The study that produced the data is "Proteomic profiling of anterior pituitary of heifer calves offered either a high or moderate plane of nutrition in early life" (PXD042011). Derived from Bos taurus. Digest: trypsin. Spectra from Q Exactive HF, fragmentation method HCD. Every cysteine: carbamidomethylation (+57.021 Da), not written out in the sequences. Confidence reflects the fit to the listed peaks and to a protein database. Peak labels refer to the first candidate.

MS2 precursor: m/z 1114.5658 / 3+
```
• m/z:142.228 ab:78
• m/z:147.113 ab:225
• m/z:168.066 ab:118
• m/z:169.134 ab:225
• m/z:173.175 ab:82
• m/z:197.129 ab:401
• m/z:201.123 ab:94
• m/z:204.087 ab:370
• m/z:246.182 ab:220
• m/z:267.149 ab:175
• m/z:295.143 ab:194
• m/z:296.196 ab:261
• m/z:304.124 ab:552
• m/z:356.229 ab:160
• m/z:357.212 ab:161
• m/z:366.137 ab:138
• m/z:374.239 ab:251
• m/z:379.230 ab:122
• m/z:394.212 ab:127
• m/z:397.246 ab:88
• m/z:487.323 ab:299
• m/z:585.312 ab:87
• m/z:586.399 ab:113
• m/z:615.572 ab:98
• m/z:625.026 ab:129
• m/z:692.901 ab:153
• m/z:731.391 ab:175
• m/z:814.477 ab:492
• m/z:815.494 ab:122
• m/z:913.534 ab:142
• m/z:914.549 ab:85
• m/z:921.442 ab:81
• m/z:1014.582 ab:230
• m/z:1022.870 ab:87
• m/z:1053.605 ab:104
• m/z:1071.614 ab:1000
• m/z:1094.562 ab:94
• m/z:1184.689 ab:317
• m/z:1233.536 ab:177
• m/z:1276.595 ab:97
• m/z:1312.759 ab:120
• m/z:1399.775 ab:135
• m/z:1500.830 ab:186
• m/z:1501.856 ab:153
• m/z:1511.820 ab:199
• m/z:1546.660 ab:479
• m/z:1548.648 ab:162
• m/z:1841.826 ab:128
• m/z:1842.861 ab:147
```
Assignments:
- 147.113: y1
- 169.134: internal-PV-CO
- 197.129: internal-PV
- 201.123: internal-VT
- 246.182: y2
- 267.149: a2
- 295.143: b2
- 296.196: internal-PVV
- 356.229: y3-H2O
- 357.212: y3-NH3
- 374.239: y3
- 394.212: b3
- 397.246: internal-PVVT
- 487.323: y4
- 586.399: y5
- 814.477: y7
- 913.534: y8
- 921.442: b16^2
- 1014.582: y9
- 1053.605: y10-H2O
- 1071.614: y10
- 1184.689: y11
- 1233.536: b10
- 1312.759: y12
- 1399.775: y13
- 1500.830: y14
- 1546.660: b13
- 1841.826: b16
Best hit: FFVDGQWTHDPSEPVVTSQLGTVNNVIQVK [almost certain, 99%]
Modified residues: none
Theoretical neutral mass: 3340.6728 Da
Precursor error: +0.8 ppm
Matched intensity: 67%
Cleavages seen: 17 of 29